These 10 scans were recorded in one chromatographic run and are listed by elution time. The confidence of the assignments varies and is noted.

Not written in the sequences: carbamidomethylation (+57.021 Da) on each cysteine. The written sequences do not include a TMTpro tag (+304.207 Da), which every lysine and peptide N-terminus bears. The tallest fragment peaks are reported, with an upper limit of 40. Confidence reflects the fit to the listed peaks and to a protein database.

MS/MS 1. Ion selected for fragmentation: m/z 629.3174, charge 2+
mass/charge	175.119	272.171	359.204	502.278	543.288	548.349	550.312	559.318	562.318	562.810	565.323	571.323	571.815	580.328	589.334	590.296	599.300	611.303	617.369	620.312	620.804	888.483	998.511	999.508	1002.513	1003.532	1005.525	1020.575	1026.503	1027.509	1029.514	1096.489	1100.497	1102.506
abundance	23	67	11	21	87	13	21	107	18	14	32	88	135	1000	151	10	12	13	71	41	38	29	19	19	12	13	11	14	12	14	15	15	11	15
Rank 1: SRS[Phospho]PSSPR, probability 55%; alternatively S[Phospho]SRSPSPR, probability 40%
Marked peaks under the best match: y1 +R at 175.12, y2 +P at 272.17, y3 +S at 359.20, y5 +PS at 543.29, b2 +SR at 548.35, b3-H3PO4 at 617.37, b6-H3PO4 at 888.48, prec-H3PO4(2+) at 580.33, prec-H2O(2+) at 620.31, prec-NH3(2+) at 620.80

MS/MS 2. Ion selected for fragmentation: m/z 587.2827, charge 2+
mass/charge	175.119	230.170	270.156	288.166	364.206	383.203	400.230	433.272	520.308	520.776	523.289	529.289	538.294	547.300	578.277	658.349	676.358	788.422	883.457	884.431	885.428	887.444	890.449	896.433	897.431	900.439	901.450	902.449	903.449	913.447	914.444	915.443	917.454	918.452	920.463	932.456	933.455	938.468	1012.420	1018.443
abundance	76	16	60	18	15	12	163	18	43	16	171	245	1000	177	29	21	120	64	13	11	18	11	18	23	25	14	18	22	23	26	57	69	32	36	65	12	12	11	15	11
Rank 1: GASSS[Phospho]PQR, probability 90%; alternatively GASS[Phospho]SPQR, probability 10%
Precursor error: -0.3 ppm
Backbone bonds with an ion: 4 of 7
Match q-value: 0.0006
Species: Homo sapiens
Marked peaks under the best match: y1 +R at 175.12, y3 +PQ at 400.23, b2 +GA at 433.27, b3 +S at 520.31, y3-NH3 at 383.20, b5-H3PO4 at 676.36, prec-H3PO4(2+) at 538.29, prec-H2O(2+) at 578.28

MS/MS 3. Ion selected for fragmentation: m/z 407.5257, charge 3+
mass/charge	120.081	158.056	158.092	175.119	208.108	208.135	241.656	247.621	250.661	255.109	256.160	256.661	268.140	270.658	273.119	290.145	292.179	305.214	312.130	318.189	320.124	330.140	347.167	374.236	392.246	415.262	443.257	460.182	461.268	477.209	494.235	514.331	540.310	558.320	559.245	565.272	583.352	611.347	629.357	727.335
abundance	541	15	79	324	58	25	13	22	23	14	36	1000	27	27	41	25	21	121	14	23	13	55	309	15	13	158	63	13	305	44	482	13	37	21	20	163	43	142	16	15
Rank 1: SS[Phospho]PAFGDR, probability 95%
Precursor error: -0.5 ppm
Backbone bonds with an ion: 7 of 7
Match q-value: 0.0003
Species: Homo sapiens
Marked peaks: y1 +R at 175.12, y2 +D at 290.15, y3 +G at 347.17, y4 +F at 494.24, y4(2+) at 247.62, y5 +A at 565.27, b1 +S at 392.25, b2 +S[Phospho] at 559.25, b4 +PA at 727.34, y1-NH3 at 158.09, y2-NH3 at 273.12, y3-NH3 at 330.14, y4-NH3 at 477.21, b2-H3PO4 at 461.27, b3-H3PO4 at 558.32, b4-H3PO4 at 629.36, internal FGD at 320.12, immonium F at 120.08, intact tag at 305.21

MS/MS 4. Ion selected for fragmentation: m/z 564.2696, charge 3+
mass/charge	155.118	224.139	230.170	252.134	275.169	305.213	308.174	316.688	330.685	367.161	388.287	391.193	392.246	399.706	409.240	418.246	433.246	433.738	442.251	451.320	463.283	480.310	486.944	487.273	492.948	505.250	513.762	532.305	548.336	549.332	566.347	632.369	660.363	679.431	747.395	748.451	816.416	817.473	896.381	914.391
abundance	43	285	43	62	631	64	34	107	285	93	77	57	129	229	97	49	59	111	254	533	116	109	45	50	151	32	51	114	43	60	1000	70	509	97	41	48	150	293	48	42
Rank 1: SAS[Phospho]QSS[Phospho]LDK, probability 95%
Precursor error: -0.2 ppm
Backbone bonds with an ion: 5 of 8
Species: Homo sapiens
Marked peaks: y1 +K at 451.32, y2 +D at 566.35, y3 +L at 679.43, b1 +S at 392.25, b2 +A at 463.28, y2-H2O at 548.34, y4-H3PO4 at 748.45, y5-H3PO4(2+) at 418.25, b3-H3PO4 at 532.31, b4-H3PO4 at 660.36, b5-H3PO4 at 747.40, b6-H3PO4 at 914.39, intact tag at 305.21

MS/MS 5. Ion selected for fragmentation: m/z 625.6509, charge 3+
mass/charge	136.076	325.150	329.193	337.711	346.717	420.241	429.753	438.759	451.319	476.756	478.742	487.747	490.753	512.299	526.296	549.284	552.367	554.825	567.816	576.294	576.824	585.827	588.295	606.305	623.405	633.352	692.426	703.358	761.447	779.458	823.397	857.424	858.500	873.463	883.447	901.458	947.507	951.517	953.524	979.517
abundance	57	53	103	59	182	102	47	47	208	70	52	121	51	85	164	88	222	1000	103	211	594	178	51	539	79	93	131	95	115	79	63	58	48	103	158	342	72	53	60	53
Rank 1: DEGPPTPSS[Phospho]ATK, probability 90%; alternatively DEGPPTPS[Phospho]SATK, probability 10%
Precursor error: -0.6 ppm
Backbone bonds with an ion: 8 of 11
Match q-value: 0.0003
Species: Homo sapiens
Marked peaks under the best match: y1 +K at 451.32, y2 +T at 552.37, y3 +A at 623.41, y6(2+) +PSS[Phospho] at 487.75, b1 +D at 420.24, b2 +E at 549.28, b3 +G at 606.31, b4 +P at 703.36, b6 +PT at 901.46, y4-H3PO4 at 692.43, y4-H3PO4(2+) at 346.72, y5-H3PO4 at 779.46, y6-H3PO4(2+) at 438.76, y6-H2O(2+) at 478.74, b3-H2O at 588.30, b6-H2O at 883.45, a6 at 873.46

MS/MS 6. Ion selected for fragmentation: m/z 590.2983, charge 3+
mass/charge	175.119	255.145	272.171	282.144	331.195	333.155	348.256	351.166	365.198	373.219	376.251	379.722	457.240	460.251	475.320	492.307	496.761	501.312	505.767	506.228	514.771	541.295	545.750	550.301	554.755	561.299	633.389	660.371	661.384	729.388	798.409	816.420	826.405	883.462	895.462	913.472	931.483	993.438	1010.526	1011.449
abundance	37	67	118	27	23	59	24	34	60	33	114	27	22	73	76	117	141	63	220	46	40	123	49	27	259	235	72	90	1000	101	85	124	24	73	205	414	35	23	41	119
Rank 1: AVDAPPSS[Phospho]VTSTPR, probability 85%; alternatively AVDAPPS[Phospho]SVTSTPR, probability 10%
Precursor error: +0.1 ppm
Backbone bonds with an ion: 10 of 13
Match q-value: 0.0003
Species: Homo sapiens
Marked peaks under the best match: y1 +R at 175.12, y2 +P at 272.17, y3 +T at 373.22, y4 +S at 460.25, y5 +T at 561.30, y6 +V at 660.37, y9 +PSS[Phospho] at 1011.45, y9(2+) at 506.23, y10(2+) +P at 554.76, b1 +A at 376.25, b2 +V at 475.32, b4 +DA at 661.38, y2-NH3 at 255.15, y7-H3PO4 at 729.39, y7-H3PO4(2+) at 365.20, y8-H3PO4 at 816.42, y9-H3PO4 at 913.47, y9-H2O at 993.44, y9-H3PO4(2+) at 457.24, y10-H3PO4 at 1010.53, y10-H3PO4(2+) at 505.77, y10-H2O(2+) at 545.75, a1 at 348.26, a4 at 633.39, internal PPS at 282.14

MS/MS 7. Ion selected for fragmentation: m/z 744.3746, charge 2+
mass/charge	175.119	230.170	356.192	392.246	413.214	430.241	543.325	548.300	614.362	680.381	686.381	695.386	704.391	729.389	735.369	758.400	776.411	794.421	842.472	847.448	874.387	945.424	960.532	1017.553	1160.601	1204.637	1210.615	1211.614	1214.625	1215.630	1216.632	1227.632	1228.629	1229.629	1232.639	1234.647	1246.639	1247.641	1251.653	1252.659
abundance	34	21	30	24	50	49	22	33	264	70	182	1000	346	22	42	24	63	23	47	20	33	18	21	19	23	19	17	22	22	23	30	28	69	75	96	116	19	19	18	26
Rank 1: SSS[Phospho]LDALGPTR, probability 55%; alternatively SS[Phospho]SLDALGPTR, probability 40%
Species: Homo sapiens
Marked peaks under the best match: y1 +R at 175.12, y4 +GPT at 430.24, y5 +L at 543.33, y6 +A at 614.36, y7 +D at 729.39, y8 +L at 842.47, b1 +S at 392.25, b5 at 874.39, b6 +A at 945.42, y3-NH3 at 356.19, y4-NH3 at 413.21, b3-H3PO4 at 548.30, b5-H3PO4 at 776.41, b6-H3PO4 at 847.45, b7-H3PO4 at 960.53, b8-H3PO4 at 1017.55, prec-H3PO4(2+) at 695.39, prec-H2O(2+) at 735.37

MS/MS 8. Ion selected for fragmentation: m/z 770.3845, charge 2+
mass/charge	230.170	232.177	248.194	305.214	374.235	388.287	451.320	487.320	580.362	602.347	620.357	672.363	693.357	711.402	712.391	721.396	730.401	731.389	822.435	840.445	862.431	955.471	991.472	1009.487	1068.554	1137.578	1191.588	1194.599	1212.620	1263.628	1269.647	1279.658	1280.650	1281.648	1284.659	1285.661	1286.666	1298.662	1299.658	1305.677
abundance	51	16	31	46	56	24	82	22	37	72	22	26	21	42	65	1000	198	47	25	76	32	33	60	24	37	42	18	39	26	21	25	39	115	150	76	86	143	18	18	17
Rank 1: S[Phospho]LDEMEK, probability 99%
Precursor error: -0.3 ppm
Backbone bonds with an ion: 6 of 6
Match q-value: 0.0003
Species: Homo sapiens
Marked peaks: y1 +K at 451.32, y2 +E at 580.36, y3 +M at 711.40, y4 +E at 840.45, y5 +D at 955.47, y6 +L at 1068.55, y4-H2O at 822.44, b2-H3PO4 at 487.32, b3-H3PO4 at 602.35, b4-H3PO4 at 731.39, b5-H3PO4 at 862.43, b6-H3PO4 at 991.47, prec-H3PO4(2+) at 721.40, intact tag at 305.21

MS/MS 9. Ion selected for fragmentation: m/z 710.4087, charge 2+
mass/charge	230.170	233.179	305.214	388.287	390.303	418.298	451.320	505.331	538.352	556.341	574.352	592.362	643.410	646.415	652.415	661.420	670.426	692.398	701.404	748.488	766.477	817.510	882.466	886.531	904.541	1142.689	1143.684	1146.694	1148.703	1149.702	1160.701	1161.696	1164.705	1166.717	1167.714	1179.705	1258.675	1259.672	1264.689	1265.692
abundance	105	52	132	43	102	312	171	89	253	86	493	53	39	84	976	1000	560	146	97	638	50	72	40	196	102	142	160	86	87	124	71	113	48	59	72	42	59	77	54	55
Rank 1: LSS[Phospho]PISK, probability 50%; alternatively LSS[Phospho]PLSK, probability 50%
Marked peaks under the best match: y1 +K at 451.32, y2 +S at 538.35, y4 +PI at 748.49, b1 +L at 418.30, b2 +S at 505.33, b5 +S[Phospho]PI at 882.47, y5-H3PO4 at 817.51, y6-H3PO4 at 904.54, b3-H3PO4 at 574.35, a1 at 390.30, prec-H3PO4(2+) at 661.42, prec-H2O(2+) at 701.40, intact tag at 305.21

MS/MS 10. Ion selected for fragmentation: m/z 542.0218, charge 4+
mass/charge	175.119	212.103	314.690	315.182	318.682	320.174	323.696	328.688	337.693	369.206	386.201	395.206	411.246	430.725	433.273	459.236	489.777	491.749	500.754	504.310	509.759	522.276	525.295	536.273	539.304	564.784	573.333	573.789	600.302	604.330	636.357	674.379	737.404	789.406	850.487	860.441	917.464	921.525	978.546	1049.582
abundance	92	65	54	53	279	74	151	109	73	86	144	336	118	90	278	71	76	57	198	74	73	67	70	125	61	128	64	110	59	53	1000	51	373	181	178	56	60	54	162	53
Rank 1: QAS[Phospho]TDAGTAGALTPQHVR, probability 85%; alternatively QAST[Phospho]DAGTAGALTPQHVR, probability 15%
Precursor error: -0.8 ppm
Backbone bonds with an ion: 12 of 17
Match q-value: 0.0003
Species: Homo sapiens
Marked peaks under the best match: y1 +R at 175.12, y3 +HV at 411.25, y4 +Q at 539.30, y5 +P at 636.36, y5(2+) at 318.68, y6 +T at 737.40, y6(2+) at 369.21, y7 +L at 850.49, y8 +A at 921.53, y9 +G at 978.55, y9(2+) at 489.78, y10 +A at 1049.58, y10(2+) at 525.30, y12(2+) +GT at 604.33, b1 +Q at 433.27, b2 +A at 504.31, y4-NH3 at 522.28, b3-H3PO4 at 573.33, b4-H3PO4 at 674.38, b5-H3PO4 at 789.41, b6-H3PO4 at 860.44, b7-H3PO4 at 917.46

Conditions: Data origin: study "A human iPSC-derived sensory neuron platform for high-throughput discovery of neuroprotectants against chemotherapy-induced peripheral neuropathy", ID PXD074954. Origin (species): Homo sapiens. The study builds a human iPSC-derived sensory neuron model of paclitaxel-induced axon degeneration and screens kinase inhibitors for neuroprotection, identifying STE20 kinases (MAP4K4, MINK1, TNIK) as targets. This dataset holds the 24 high-pH reversed-phase fractions of one TMTpro 18plex phosphoproteome multiplex, in which the compared conditions are mixed within each run. SDS lysis, reduction/alkylation, methanol/chloroform precipitation, Lys-C/trypsin digestion, Fe-NTA phosphopeptide enrichment, TMTpro 18plex labelling, high-pH reversed-phase fractionation into 24 fractions, LC-MS/MS on Orbitrap Ascend. Sample details: run type: fraction series; extract: Fe-NTA phosphopeptide enrichment; fraction: 9. Peptides were generated by digestion with trypsin. Peptides were fragmented with HCD and the spectra were recorded on Orbitrap Ascend.